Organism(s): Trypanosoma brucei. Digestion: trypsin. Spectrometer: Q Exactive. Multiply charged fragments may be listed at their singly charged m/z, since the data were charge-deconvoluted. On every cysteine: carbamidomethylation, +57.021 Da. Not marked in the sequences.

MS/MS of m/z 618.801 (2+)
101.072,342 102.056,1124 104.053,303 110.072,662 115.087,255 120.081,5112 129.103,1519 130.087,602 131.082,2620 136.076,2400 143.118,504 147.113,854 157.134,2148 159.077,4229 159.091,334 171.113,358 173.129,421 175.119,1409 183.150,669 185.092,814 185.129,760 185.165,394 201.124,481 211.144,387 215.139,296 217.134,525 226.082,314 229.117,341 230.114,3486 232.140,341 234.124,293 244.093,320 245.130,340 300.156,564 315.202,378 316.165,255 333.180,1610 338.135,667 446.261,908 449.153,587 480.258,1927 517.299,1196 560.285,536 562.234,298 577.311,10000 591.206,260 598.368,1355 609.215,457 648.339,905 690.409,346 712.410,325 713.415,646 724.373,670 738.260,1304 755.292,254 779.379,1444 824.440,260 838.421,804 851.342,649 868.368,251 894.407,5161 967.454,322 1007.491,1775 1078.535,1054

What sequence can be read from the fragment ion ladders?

The precursor, m/z 618.801 with charge state 2+, has neutral mass 1235.587 Da.

The y series goes from the C-terminus, and its starting value is water plus a proton (19.018):
y1 147.113: +128.095 = K
y? 333.180: +186.067 = a gap that fits W, or A + D, or E + G (order open)
y? 446.261: +113.081 = L/I
y? 517.299: +71.038 = A
y? 648.339: +131.040 = M
y? 779.379: +131.040 = M
y? 894.407: +115.028 = D
y? 1007.491: +113.084 = L/I
y? 1078.535: +71.044 = A
Step from the final y ion to the whole peptide (MH+): 158.06 = a gap that fits A + S, or G + T (order open)

Series: b; read from: N-terminus; start: a proton (1.007):
b2 159.077: +158.070 = a gap that fits A + S, or G + T (order open)
b3 230.114: +71.037 = A

These singly charged ions give only part of the sequence: <gap 158.070>ALDMMAL<gap 186.067>K. Each L may be isoleucine.

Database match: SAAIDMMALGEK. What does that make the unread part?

158.070: SA, 158.069 by calculation
186.067: GE, 186.064 by calculation
Peptide mass: 1235.589 Da (calculated).

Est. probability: 99%
Identified fragments:
102.056 imm(E)
104.053 imm(M)
129.103 y1-H2O+
130.087 y1-NH3+
131.082 a2+
147.113 y1+
159.077 b2+
230.114 b3+
300.156 int AID
333.180 y3+
446.261 y4+
449.153 int DMMA
517.299 y5+
648.339 y6+
779.379 y7+
894.407 y8+
1007.491 y9+
1078.535 y10+